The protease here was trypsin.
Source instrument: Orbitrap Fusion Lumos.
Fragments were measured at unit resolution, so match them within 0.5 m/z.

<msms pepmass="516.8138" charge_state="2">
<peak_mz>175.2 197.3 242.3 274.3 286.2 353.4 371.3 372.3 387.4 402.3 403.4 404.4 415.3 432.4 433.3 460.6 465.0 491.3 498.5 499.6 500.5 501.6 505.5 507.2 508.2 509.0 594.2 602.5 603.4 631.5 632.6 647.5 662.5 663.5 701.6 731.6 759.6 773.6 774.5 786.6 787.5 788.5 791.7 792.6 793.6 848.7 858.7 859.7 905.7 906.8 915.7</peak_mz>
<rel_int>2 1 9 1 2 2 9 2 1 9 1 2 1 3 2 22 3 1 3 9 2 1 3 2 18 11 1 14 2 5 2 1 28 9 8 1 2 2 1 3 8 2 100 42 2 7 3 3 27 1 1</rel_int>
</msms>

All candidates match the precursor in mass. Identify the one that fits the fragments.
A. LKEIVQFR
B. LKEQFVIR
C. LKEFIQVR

C fits best.

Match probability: 99%
Interpreted peaks:
791.7	y6
792.6	y6 13C
662.5	y5
460.6	y7^2
508.2	precursor-18^2
663.5	y5 13C
402.3	y3
242.3	b2
371.3	b3
631.5	b5
858.7	b7
498.5	y4-17
773.6	y6-18
632.6	b5 13C
372.3	b3 13C
274.3	y2
403.4	y3 13C